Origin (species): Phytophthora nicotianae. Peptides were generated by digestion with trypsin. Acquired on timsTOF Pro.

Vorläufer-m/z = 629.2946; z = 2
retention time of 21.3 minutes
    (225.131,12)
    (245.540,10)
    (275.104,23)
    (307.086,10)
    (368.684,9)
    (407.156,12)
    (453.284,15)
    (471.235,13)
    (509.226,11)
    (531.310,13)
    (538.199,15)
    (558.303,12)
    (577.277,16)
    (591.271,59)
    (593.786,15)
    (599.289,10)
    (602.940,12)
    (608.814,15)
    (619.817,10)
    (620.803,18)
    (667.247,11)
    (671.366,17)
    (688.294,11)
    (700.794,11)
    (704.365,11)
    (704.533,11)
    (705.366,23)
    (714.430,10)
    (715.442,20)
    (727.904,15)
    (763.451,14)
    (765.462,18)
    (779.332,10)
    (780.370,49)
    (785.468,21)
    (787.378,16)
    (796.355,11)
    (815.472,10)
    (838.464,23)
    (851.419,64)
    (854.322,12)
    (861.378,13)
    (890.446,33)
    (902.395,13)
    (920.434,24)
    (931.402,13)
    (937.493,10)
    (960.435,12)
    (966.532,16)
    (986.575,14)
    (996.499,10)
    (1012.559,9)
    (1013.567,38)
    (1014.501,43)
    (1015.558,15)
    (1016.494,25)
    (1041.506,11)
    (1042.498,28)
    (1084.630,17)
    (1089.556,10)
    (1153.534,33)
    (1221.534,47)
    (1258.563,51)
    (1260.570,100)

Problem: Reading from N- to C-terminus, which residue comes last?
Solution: R, arginine.

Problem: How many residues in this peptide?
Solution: It has 10 residues.

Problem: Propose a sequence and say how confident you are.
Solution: NEYFLQ[Deamidated]SEAR
Confidence: high, 99%
Could also be: none found

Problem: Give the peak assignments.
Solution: 407.156: b3; 591.271: y5; 704.365: y6; 779.332: b6-NH3; 796.355: b6; 851.419: y7; 1014.501: y8

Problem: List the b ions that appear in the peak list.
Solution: b3 and b6.